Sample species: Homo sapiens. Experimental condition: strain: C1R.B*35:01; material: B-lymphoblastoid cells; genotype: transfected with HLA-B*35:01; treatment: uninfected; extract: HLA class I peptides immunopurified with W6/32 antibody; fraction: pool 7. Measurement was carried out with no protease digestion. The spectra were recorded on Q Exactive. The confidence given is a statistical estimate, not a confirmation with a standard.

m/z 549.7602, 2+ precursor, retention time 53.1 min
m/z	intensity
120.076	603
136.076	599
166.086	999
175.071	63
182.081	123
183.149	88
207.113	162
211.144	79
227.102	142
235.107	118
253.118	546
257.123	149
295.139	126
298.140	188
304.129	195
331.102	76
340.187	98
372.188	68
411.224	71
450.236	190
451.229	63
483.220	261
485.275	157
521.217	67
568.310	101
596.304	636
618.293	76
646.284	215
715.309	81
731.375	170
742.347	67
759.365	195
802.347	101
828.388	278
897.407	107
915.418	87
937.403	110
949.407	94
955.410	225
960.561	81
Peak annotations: 166.086: y1, 253.118: y2, 211.144: b2, 340.187: b3, 411.224: b4, 596.304: b6, 759.365: b7, 235.107: y2-H2O, 450.236: b5-H2O, 742.347: b7-NH3, 828.388: b8-H2O, 915.418: b9-H2O, 183.149: a2, 568.310: a6, 731.375: a7, 175.071: internal SS, 227.102: internal PE, 257.123: internal AGQ, 298.140: internal PEA, 483.220: internal PEAGQ, 646.284: internal PEAGQY, 136.076: Y immonium
Rank 1: LPEAGQYSSF 99%
PTMs: none; Calculated mass: 1097.5029 Da; Bonds covered: 7 of 9; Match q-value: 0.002; Residues whose order the peaks leave open: L1-P2, G5-Q6